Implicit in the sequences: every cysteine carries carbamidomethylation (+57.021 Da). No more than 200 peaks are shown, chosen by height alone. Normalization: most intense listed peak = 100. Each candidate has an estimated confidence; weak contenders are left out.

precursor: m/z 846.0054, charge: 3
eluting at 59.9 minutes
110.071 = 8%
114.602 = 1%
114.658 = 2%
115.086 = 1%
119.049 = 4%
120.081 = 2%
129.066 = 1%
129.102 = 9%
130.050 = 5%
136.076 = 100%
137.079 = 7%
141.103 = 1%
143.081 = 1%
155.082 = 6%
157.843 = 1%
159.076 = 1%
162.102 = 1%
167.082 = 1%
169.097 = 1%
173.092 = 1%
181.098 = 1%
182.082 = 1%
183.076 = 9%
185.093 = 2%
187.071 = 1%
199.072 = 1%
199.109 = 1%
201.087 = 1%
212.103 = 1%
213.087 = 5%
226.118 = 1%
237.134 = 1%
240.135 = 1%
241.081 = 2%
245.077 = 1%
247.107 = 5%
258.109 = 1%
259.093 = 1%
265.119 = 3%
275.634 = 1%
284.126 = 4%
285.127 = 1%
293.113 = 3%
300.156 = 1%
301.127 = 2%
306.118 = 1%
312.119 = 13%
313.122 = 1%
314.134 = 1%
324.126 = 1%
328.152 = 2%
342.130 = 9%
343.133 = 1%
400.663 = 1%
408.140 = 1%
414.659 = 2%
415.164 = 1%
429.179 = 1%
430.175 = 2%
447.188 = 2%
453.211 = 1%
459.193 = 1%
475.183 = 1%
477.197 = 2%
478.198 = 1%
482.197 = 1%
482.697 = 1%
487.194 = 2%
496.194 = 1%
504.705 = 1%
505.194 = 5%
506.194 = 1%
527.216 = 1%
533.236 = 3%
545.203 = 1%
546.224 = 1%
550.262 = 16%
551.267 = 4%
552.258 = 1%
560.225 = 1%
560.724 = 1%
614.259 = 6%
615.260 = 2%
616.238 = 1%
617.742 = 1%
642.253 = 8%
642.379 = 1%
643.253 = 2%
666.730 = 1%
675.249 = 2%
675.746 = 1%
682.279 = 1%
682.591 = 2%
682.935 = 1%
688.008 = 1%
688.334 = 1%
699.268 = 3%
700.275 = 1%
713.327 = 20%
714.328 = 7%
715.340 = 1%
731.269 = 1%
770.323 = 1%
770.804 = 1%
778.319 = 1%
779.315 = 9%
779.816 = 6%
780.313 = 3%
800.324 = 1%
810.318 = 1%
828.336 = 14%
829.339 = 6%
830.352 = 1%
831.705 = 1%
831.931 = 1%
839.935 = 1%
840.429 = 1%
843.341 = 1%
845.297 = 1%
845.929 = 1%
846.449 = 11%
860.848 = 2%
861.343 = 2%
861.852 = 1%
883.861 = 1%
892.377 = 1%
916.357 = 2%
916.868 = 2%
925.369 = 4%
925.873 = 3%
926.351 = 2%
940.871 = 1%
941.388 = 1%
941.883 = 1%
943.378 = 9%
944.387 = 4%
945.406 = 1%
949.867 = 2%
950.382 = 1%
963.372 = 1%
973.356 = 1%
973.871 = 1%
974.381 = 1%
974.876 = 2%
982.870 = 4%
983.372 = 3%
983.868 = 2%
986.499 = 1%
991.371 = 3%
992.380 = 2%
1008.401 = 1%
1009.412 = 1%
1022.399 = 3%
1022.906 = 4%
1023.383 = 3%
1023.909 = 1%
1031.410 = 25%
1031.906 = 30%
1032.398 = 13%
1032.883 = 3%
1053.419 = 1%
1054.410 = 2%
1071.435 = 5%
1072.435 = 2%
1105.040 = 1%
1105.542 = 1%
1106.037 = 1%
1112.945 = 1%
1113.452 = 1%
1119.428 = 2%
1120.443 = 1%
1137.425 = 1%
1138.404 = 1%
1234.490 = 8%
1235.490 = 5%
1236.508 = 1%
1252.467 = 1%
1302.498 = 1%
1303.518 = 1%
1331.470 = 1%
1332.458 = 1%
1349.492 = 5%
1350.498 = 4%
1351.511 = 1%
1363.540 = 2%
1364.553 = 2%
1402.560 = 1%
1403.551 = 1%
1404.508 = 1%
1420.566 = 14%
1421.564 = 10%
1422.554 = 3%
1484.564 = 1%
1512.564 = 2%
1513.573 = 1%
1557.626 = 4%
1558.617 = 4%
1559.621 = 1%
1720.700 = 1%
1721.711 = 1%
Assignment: [-17.0265]-QAEYPDEYHGEYQDDYPRDY 99%
Chemical formula: C113H142N26O42 | Calculated mass: 2534.9775 Da | Error: +6.6 ppm | Backbone bonds with an ion: 15 of 19 | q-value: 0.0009 | From protein: Calponin-3 (CNN3, Q15417) | Protein positions: 301-320 | Species: Homo sapiens | Order not shown by the fragments: Q1-A2, P5-D6, R18-D19
Identified fragments: 136.076 immonium Y; 1031.906 y_16++ isotope; 1031.410 y_16++; 713.327 y_5; 550.262 y_4; 1420.566 y_11; 1032.398 y_16++ 2nd isotope; 312.119 b_3; 1421.564 y_11 isotope; 779.315 y_12++; 943.378 y_7; 183.076 b_2; 342.130 int PDE; 642.253 int PDEYH; 110.071 immonium H; 1234.490 y_9; 714.328 y_5 isotope; 137.079 immonium Y isotope; 779.816 y_12++ isotope; 155.082 a_2; 213.087 int PD; 505.194 int EYPD; 1071.435 y_8; 1235.490 y_9 isotope; 1557.626 y_12; 284.126 a_3; 1022.906 y_16-NH3++; 551.267 y_4 isotope; 925.369 y_14++; 944.387 y_7 isotope; 1558.617 y_12 isotope; 293.113 int EY; 1022.399 y_16-H2O++; 780.313 y_12++ 2nd isotope; 925.873 y_14++ isotope; 265.119 int EY-CO; 533.236 y_4-NH3; 643.253 int PDEYH isotope; 916.357 y_14-H2O++; 860.848 y_13++; 1363.540 y_10; 861.343 y_13++ isotope; 301.127 int YH; 1072.435 y_8 isotope; 1054.410 y_8-NH3; 185.093 int PD-CO; 487.194 int EYHG; 1364.553 y_10 isotope; 926.351 y_7-NH3; 430.175 int EYH; 447.188 a_4; 453.211 y_3; 682.279 y_10++; 201.087 int AE; 861.852 y_13++ 2nd isotope; 313.122 b_3 isotope; 1113.452 y_17++ isotope; 1112.945 y_17++; 187.071 int GE; 1403.551 y_11-NH3; 182.082 y_1; 343.133 int PDE isotope; 1302.498 b_11; 506.194 int EYPD isotope; 770.804 y_12-NH3++; 527.216 y_8-H2O++; 545.203 int DEYH; 475.183 b_4; 245.077 int DE; 1720.700 y_13; 1559.621 y_12 2nd isotope; 1053.419 y_8-H2O; 275.634 y_4++; 159.076 int GE-CO; 408.140 int DEY; 1402.560 y_11-H2O; 173.092 int AE-CO; 285.127 a_3 isotope; 1721.711 y_13 isotope; 973.871 y_15-H2O++

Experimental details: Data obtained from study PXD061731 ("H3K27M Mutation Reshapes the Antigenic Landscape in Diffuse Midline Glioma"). The biological source of the sample is Homo sapiens. The peptides were measured without protease digestion. Acquisition: HCD on Orbitrap Exploris 480.